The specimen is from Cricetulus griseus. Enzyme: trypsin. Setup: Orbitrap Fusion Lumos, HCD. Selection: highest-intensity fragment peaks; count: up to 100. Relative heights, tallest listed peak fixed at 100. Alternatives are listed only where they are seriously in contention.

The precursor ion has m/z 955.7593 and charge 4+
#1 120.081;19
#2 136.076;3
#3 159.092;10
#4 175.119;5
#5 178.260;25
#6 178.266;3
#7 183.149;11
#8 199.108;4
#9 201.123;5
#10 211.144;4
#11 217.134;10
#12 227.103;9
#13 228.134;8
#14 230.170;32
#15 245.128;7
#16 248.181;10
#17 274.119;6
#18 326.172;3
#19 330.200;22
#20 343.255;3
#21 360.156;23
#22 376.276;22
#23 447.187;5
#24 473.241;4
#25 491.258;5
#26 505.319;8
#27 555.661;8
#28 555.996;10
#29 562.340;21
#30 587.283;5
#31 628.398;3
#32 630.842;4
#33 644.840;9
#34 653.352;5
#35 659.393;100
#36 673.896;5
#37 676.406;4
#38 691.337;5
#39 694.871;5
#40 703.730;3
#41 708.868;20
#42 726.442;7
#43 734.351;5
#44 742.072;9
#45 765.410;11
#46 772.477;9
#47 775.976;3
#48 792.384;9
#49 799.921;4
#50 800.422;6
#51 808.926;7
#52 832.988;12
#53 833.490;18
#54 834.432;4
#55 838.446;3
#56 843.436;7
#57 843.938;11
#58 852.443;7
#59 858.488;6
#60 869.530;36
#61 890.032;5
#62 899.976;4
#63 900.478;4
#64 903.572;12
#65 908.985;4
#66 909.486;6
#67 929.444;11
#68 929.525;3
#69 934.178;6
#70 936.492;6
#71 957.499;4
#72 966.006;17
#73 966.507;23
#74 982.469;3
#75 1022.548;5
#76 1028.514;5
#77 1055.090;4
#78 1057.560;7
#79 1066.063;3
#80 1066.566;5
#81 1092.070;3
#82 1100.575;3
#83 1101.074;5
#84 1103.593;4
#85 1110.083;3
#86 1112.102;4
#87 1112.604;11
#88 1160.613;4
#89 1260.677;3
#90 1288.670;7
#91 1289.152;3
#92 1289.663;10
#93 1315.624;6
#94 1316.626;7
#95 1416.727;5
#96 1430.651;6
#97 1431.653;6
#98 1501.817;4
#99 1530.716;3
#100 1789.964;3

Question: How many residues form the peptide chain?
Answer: A total of 31 residues.

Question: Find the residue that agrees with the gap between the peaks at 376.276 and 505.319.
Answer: The peaks are 129.043 apart, matching glutamate (E) with residue mass 129.043.

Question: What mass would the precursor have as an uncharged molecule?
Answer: The calculation (m/z − 1.00728) × 4 returns 3819.008 Da.

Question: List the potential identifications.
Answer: [TMT6plex]-RLETEASSGQQLSSLNLSSPFDLNFPLPGEK[TMT6plex]
Assignment confidence: very high

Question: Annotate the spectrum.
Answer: 120.081 (imm. F), 183.149 (internal PL-28), 201.123 (internal LS), 211.144 (internal PL), 217.134 (internal PF-28), 228.134 (internal LN), 230.170 (intact tag), 245.128 (internal PF), 330.200 (y4^2), 360.156 (internal PFD), 376.276 (y1), 447.187 (internal SPFD), 473.241 (internal PFDL), 505.319 (y2), 562.340 (y3), 587.283 (internal PFDLN), 628.398 (b3), 644.840 (b10^2), 659.393 (y4), 708.868 (b11^2), 734.351 (internal PFDLNF), 765.410 (b12^2), 772.477 (y5), 799.921 (b13-18^2), 800.422 (b13-18^2 iso1), 808.926 (b13^2), 843.436 (b14-18^2), 843.938 (b14-18^2 iso1), 852.443 (b14^2), 858.488 (b5), 869.530 (y6), 899.976 (b15-18^2), 900.478 (b15-17^2), 908.985 (b15^2), 909.486 (b15^2 iso1), 929.525 (b6), 957.499 (b16-17^2), 966.006 (b16^2), 966.507 (b16^2 iso1), 1022.548 (b17^2), 1057.560 (b18-17^2), 1066.063 (b18^2), 1066.566 (b18^2 iso1), 1100.575 (b19-18^2), 1101.074 (b19-17^2), 1103.593 (b8), 1160.613 (b9), 1260.677 (a10), 1288.670 (b10), 1289.152 (b22^2), 1289.663 (b10 iso1), 1416.727 (b11)

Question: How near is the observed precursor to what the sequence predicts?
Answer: Calc. m/z 955.7597, error -0.4 ppm.

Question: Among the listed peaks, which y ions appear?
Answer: y1, y2, y3, y4, y5 and y6.

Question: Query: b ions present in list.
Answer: b3, b5, b6, b8, b9, b10, b11, b12, b13, b14, b15, b16, b17, b18 and b22.